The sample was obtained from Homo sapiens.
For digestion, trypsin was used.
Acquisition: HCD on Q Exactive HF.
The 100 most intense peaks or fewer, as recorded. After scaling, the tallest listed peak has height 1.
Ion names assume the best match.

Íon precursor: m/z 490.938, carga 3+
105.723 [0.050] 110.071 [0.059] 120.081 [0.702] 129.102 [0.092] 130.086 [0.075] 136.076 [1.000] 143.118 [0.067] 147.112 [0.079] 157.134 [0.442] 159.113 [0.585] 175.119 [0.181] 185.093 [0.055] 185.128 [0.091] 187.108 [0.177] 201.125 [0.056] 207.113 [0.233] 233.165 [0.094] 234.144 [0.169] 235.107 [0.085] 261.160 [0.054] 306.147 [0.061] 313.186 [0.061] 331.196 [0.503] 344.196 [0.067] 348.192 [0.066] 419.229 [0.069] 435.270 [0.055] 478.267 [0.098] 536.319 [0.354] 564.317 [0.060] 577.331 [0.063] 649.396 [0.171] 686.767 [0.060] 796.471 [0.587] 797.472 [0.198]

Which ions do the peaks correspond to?
147.112 (y1 +K) | 234.144 (y2 +S) | 331.196 (y3 +P) | 478.267 (y4 +F) | 577.331 (y5 +V) | 185.128 (b2 +AI) | 348.192 (b3 +Y) | 419.229 (b4 +A) | 129.102 (y1-18) | 130.086 (y1-17) | 313.186 (y3-18) | 344.196 (y6-18(2+)) | 157.134 (a2) | 185.093 (PS internal) | 207.113 (YA-28 internal) | 235.107 (YA internal) | 120.081 (imm(F)) | 136.076 (imm(Y))

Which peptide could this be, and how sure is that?
AIYAYALQVFPSK, 99%